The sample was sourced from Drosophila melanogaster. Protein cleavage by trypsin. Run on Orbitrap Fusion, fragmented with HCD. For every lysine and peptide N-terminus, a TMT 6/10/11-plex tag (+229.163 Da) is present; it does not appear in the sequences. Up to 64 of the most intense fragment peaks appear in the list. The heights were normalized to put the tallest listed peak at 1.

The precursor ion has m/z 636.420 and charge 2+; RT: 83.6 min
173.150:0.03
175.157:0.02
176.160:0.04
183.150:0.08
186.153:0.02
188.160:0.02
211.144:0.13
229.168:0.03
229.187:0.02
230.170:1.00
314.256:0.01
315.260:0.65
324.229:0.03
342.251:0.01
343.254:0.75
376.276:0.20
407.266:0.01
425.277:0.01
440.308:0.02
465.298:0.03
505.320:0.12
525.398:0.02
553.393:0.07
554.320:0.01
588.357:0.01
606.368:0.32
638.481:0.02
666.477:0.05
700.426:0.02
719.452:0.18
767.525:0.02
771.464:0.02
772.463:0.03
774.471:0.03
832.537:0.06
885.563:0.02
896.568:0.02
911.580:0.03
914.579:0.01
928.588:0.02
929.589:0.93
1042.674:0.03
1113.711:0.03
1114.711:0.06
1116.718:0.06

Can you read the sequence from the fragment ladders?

Neutral mass 1270.825 Da (precursor m/z 636.420, 2+).

Series: y; read from: C-terminus; start: water plus a proton (19.018):
y1 376.276: +357.258 = K(+229.16)
y2 505.320: +129.044 = E
y3 606.368: +101.048 = T
y4 719.452: +113.084 = L/I
y5 832.537: +113.085 = L/I
y6 929.589: +97.052 = P
End of the y ladder to MH+: 342.24 = L/I with the terminal +229.16

Stepping through the b ions from the N-terminus, beginning from a proton (1.007):
b1 343.254: +342.247 = L/I with the terminal +229.16
b2 440.308: +97.054 = P
b3 553.393: +113.085 = L/I
b4 666.477: +113.084 = L/I
b5 767.525: +101.048 = T
b6 896.568: +129.043 = E
Gap from the last b ion to MH+ - H2O: 357.25 = K(+229.16)

This spectrum was matched to IPLITEK, which has a computed mass of 1270.827 Da. These steps cannot tell L from I.

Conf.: 99%
Peak identities:
- int PL-CO, 183.150
- int PL, 211.144
- whole tag, 230.170
- a(1), 315.260
- int PLI, 324.229
- b(1), 343.254
- y(1), 376.276
- int PLIT, 425.277
- b(2), 440.308
- y(6) 2+, 465.298
- y(2), 505.320
- a(3), 525.398
- b(3), 553.393
- int PLITE, 554.320
- y(3)-H2O, 588.357
- y(3), 606.368
- a(4), 638.481
- b(4), 666.477
- y(4), 719.452
- b(5), 767.525
- y(5), 832.537
- b(6), 896.568
- y(6)-H2O, 911.580
- y(6), 929.589